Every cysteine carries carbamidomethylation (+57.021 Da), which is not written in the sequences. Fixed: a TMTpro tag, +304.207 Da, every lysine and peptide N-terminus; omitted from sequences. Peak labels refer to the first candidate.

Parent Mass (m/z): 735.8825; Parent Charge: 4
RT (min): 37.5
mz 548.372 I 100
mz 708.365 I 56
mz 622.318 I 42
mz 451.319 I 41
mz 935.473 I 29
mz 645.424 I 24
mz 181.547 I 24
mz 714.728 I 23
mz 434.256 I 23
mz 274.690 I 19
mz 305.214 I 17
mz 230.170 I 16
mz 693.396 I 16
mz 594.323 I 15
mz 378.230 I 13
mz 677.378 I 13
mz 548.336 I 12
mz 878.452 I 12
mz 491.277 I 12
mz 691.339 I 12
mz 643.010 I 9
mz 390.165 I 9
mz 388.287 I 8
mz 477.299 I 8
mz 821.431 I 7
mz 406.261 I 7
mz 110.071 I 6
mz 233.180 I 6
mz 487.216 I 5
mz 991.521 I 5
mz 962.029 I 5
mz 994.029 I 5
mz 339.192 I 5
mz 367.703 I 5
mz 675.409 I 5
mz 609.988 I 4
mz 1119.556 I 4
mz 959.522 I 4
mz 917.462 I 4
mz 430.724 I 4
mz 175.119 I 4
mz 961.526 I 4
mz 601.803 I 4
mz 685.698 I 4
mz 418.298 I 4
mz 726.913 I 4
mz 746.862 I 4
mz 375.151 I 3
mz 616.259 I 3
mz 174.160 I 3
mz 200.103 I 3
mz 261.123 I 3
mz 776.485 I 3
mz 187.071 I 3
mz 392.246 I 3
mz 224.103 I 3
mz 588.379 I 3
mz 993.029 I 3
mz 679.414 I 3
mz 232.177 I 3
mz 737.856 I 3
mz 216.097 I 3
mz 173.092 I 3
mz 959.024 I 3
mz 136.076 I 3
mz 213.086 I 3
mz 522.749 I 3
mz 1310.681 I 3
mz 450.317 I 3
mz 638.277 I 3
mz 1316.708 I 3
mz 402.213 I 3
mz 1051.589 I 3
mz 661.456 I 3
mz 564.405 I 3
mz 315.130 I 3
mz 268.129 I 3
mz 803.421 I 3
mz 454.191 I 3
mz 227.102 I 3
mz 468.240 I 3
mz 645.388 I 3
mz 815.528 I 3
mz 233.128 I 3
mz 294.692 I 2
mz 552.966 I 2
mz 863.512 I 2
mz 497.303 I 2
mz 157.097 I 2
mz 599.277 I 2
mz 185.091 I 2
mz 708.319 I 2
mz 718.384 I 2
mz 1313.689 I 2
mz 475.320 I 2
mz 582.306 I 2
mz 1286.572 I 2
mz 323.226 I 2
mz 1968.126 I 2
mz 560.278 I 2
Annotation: y2^2+ (274.690); tag ion (305.214); internal-DAQ (315.130); internal-ATSD (375.151); b1 (406.261); y1 (451.319); b2 (477.299); b3 (548.336); y2 (548.372); y3 (661.456); b4 (677.378); y4 (776.485); b6-H2O (803.421); b6 (821.431); y5 (863.512); b7 (878.452); b8-H2O (917.462); b8 (935.473); b10 (1119.556)
Best match: TAAEGSGGPSTSQGVDAQATSDIPK 0.99
Bond coverage: 13 of 24
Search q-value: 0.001
Organism: Mus musculus
Neutral mass: 2939.501 Da
Order not fixed by the main ion series: G5-S6, P9-S10, T11-T20

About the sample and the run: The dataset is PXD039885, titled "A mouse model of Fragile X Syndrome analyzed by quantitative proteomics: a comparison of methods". The sample was sourced from Mus musculus. Sample details: material: cerebellum; tmt mix: wild type and Fmr1 knockout. Digestion: trypsin. Fragmentation was carried out by HCD, with Orbitrap Eclipse as the instrument.